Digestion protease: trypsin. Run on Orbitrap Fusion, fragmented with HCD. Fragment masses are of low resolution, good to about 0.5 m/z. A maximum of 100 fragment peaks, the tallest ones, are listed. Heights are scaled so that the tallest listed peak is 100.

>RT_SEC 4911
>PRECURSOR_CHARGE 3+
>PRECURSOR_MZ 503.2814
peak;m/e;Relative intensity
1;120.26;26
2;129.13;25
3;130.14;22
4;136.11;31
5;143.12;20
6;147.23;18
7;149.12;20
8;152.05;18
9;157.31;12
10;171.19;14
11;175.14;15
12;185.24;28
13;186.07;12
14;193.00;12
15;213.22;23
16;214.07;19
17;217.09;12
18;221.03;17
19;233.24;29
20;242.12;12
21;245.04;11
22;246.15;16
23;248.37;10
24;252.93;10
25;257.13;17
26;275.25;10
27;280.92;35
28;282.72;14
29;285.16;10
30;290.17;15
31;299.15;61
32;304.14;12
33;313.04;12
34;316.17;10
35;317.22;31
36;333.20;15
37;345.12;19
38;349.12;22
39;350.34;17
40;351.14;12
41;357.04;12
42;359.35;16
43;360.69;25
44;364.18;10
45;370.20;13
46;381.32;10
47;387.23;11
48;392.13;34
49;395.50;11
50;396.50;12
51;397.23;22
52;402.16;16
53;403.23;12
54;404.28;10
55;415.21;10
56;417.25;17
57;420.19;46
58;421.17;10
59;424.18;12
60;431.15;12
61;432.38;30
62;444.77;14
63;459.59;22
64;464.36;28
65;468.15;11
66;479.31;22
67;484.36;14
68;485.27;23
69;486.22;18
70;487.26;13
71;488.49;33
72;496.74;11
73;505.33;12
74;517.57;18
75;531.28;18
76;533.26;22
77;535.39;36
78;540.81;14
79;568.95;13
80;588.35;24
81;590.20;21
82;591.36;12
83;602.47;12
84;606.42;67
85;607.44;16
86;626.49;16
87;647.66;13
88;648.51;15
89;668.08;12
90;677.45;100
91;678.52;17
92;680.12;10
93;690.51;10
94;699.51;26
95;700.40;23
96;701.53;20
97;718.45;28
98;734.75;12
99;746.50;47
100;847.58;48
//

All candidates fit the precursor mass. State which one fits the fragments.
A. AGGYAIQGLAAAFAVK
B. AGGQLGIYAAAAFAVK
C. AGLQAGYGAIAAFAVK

A. Matching b and y ions: 19 for A, 14 for B and 17 for C.

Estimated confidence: 99%
Fragment matches: 147.23 = y1, 246.15 = y2, 317.22 = y3, 464.36 = y4, 535.39 = y5, 606.42 = y6, 677.45 = y7, 847.58 = y9, 488.49 = y10²⁺, 690.51 = y14²⁺, 129.13 = b2, 349.12 = b4, 420.19 = b5, 533.26 = b6, 718.45 = b8, 136.11 = imm(Y), 421.17 = b5 isotope, 607.44 = y6 isotope, 678.52 = y7 isotope